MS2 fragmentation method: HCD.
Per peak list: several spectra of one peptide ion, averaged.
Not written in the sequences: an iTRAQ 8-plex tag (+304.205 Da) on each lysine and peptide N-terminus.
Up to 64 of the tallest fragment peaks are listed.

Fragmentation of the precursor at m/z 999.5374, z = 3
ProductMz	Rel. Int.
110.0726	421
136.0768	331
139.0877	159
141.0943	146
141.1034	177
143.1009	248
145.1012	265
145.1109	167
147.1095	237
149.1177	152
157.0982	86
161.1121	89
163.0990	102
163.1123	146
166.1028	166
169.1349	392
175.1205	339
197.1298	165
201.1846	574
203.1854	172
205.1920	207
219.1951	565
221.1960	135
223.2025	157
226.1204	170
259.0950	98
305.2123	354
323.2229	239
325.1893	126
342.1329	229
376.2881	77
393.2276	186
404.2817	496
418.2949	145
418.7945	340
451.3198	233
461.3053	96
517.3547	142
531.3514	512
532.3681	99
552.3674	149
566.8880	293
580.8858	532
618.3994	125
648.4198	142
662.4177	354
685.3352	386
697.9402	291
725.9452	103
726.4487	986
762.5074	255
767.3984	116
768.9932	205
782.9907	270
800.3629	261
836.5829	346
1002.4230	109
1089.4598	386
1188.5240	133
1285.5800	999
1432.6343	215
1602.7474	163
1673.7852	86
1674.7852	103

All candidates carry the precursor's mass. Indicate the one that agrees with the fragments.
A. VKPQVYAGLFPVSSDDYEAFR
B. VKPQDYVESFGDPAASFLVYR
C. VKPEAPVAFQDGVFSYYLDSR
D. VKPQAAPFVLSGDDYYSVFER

Option A. Matching b and y ions: 20 for A, 5 for B, 4 for C and 8 for D.

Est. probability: 0.99
Fragment matches: 175.1205: y1 +R, 393.2276: y3 +AF, 685.3352: y5 +YE, 800.3629: y6 +D, 1002.4230: y8 +SD, 1089.4598: y9 +S, 1188.5240: y10 +V, 1285.5800: y11 +P, 1432.6343: y12 +F, 1602.7474: y14 +GL, 1673.7852: y15 +A, 404.2817: b1 +V, 836.5829: b2 +K, 418.7945: b2 2+, 531.3514: b4 2+ +PQ, 580.8858: b5 2+ +V, 662.4177: b6 2+ +Y, 697.9402: b7 2+ +A, 726.4487: b8 2+ +G, 782.9907: b9 2+ +L, 376.2881: a1, 169.1349: PV-CO internal, 197.1298: PV internal, 226.1204: PQ internal, 325.1893: PQV internal, 136.0768: immonium Y, 305.2123: whole tag, 1674.7852: y15 M+1